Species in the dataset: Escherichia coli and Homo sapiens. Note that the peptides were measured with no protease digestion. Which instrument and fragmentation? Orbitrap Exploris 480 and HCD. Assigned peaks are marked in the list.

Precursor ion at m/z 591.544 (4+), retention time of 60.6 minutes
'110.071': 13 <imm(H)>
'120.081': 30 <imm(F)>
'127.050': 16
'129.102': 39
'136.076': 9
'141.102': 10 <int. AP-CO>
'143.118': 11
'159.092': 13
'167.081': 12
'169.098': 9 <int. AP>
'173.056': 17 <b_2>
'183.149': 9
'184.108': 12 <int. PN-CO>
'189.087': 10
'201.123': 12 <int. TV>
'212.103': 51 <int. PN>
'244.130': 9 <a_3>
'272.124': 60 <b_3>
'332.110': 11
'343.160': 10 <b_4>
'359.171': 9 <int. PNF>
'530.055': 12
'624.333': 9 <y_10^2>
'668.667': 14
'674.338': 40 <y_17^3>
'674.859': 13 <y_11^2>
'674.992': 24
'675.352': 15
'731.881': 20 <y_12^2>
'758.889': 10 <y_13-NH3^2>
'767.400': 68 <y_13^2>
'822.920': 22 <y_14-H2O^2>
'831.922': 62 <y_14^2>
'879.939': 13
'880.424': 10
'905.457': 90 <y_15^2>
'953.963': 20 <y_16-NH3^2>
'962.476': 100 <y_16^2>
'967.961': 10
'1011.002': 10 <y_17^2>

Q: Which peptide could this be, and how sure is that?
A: GDVAPNFEANTTVGRIRFHDF
How sure: 99%

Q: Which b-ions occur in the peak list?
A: b2, b3 and b4.